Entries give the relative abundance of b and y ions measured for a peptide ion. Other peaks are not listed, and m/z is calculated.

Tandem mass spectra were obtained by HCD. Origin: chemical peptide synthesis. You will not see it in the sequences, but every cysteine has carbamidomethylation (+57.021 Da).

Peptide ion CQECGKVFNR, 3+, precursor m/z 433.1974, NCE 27
175.119;11 (y1)
218.619;3 (y3++)
268.153;8 (y4++)
289.096;21 (b2)
289.162;17 (y2)
332.200;6 (y5++)
360.711;27 (y6++)
382.147;3 (b6++)
418.139;11 (b3)
431.681;3 (b7++)
436.230;100 (y3)
440.727;63 (y7++)
505.248;97 (y8++)
535.299;79 (y4)
569.277;25 (y9++)
578.170;3 (b4)
635.191;6 (b5)
663.394;5 (y5)
720.415;13 (y6)
763.286;3 (b6)
880.446;3 (y7)

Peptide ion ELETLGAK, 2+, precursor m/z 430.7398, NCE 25
147.113;15 (y1)
218.150;9 (y2)
243.134;8 (b2)
275.171;94 (y3)
309.676;3 (y6++)
366.219;5 (y7++)
388.255;41 (y4)
489.303;84 (y5)
618.346;100 (y6)
731.430;5 (y7)

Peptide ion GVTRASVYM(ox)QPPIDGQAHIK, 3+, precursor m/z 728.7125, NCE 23
491.245;17 (b9++)
538.298;100 (y10++)
555.274;29 (b10++)
603.800;12 (b11++)
653.373;8 (y6)
671.383;17 (b7)
757.377;4 (y13++)
768.400;12 (y7)
834.447;12 (b8)
978.537;29 (y9)
981.482;12 (b9)
1075.589;42 (y10)
1109.541;46 (b10)

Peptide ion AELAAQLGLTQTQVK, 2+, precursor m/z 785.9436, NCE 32
147.113;10 (y1)
201.087;80 (b2)
246.181;11 (y2)
314.171;84 (b3)
374.240;12 (y3)
385.208;41 (b4)
409.243;2 (y7++)
456.245;23 (b5)
475.287;32 (y4)
584.304;16 (b6)
603.346;16 (y5)
697.388;9 (b7)
704.394;39 (y6)
754.409;3 (b8)
817.478;15 (y7)
867.493;1 (b9)
874.499;100 (y8)
987.583;46 (y9)
1115.642;18 (y10)
1186.679;24 (y11)
1257.716;12 (y12)
1370.800;2 (y13)

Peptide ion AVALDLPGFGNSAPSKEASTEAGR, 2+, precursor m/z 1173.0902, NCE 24
171.113;4 (b2)
175.119;3 (y1)
232.140;5 (y2)
242.150;11 (b3)
303.178;9 (y3)
355.234;5 (b4)
432.220;3 (y4)
470.261;30 (b5)
533.268;3 (y5)
583.345;22 (b6)
620.300;6 (y6)
680.398;2 (b7)
691.337;10 (y7)
737.419;2 (b8)
820.380;7 (y8)
833.395;1 (y17++)
881.921;100 (y18++)
884.488;7 (b9)
938.463;91 (y19++)
941.509;2 (b10)
995.977;9 (y20++)
1035.506;2 (y10)
1052.519;12 (y21++)
1055.552;2 (b11)
1088.037;14 (y22++)
1132.559;36 (y11)
1142.584;3 (b12)
1203.596;8 (y12)
1213.621;8 (b13)
1290.628;7 (y13)
1397.706;1 (b15)
1404.671;3 (y14)
1461.693;15 (y15)
1608.761;2 (y16)
1654.844;2 (b17)
1665.783;4 (y17)
1725.881;1 (b18)
1762.835;43 (y18)
1875.920;2 (y19)
1990.947;2 (y20)

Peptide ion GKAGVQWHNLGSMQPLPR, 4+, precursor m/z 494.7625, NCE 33
175.119;7 (y1)
186.124;8 (b2)
241.658;9 (y4++)
257.161;3 (b3)
272.172;21 (y2)
385.256;7 (y3)
413.251;2 (b5)
432.727;2 (b8++)
482.309;100 (y4)
489.749;11 (b9++)
546.291;6 (b10++)
574.802;8 (b11++)
618.318;16 (b12++)
683.838;3 (b13++)
727.389;2 (b7)
864.448;3 (b8)

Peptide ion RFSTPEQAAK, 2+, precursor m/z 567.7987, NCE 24
147.113;63 (y1)
218.150;43 (y2)
289.187;22 (y3)
359.680;11 (b6++)
417.246;33 (y4)
423.709;41 (b7++)
459.227;62 (b8++)
492.257;34 (b4)
494.746;24 (b9++)
643.341;23 (y6)
718.352;56 (b6)
846.410;50 (b7)
917.448;60 (b8)
978.489;19 (y9)
988.485;100 (b9)

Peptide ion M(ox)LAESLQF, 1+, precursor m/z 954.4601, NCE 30
261.127;100 (b2)
294.145;33 (y2)
332.164;79 (b3)
461.206;41 (b4)
548.238;27 (b5)
623.304;6 (y5)
661.323;8 (b6)

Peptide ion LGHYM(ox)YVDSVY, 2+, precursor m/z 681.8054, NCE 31
171.113;2 (b2)
182.081;100 (y1)
281.150;17 (y2)
308.172;12 (b3)
391.171;12 (b6++)
440.705;14 (b7++)
471.235;11 (b4)
498.218;19 (b8++)
541.734;20 (b9++)
618.270;24 (b5)
781.334;39 (b6)
880.402;40 (b7)
995.429;31 (b8)
1082.461;52 (b9)

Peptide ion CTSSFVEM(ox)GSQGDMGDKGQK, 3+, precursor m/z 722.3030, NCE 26
262.086;32 (b2)
349.118;5 (b3)
382.192;5 (y7++)
460.288;8 (y4)
604.272;5 (y12++)
632.336;5 (y6)
677.790;14 (y13++)
742.311;32 (y14++)
763.377;8 (y7)
791.845;30 (y15++)
865.380;32 (y16++)
908.896;27 (y17++)
935.425;11 (y9)
952.412;100 (y18++)
1002.935;14 (y19++)

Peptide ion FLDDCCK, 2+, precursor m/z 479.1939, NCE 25
147.113;2 (y1)
261.160;16 (b2)
307.143;2 (y2)
405.660;7 (y6++)
467.174;5 (y3)
582.201;5 (y4)
697.228;100 (y5)
810.312;17 (y6)

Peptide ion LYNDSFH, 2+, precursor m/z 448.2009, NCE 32
156.077;100 (y1)
277.155;8 (b2)
303.145;28 (y2)
390.177;20 (y3)
505.204;16 (y4)
619.247;55 (y5)
782.310;31 (y6)

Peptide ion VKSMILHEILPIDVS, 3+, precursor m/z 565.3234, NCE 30
106.050;25 (y1)
205.118;39 (y2)
228.171;16 (b2)
315.203;2 (b3)
320.145;4 (y3)
469.760;16 (b8++)
526.302;31 (b9++)
530.282;4 (y5)
559.327;6 (b5)
582.844;100 (b10++)
631.370;37 (b11++)
672.411;6 (b6)
687.913;12 (b12++)
745.426;63 (b13++)
794.960;2 (b14++)
809.470;6 (b7)
938.513;14 (b8)
1051.597;22 (b9)
1164.681;69 (b10)

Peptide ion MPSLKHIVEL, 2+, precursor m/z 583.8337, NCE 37
132.102;75 (y1)
229.101;17 (b2)
261.145;28 (y2)
316.133;39 (b3)
347.689;8 (b6++)
360.213;11 (y3)
404.231;14 (b7++)
426.271;64 (y7++)
429.217;14 (b4)
518.313;31 (y9++)
557.312;33 (b5)
610.356;50 (y5)
694.370;28 (b6)
738.451;25 (y6)
807.455;100 (b7)
851.535;8 (y7)
906.523;22 (b8)
938.567;36 (y8)
1035.620;33 (y9)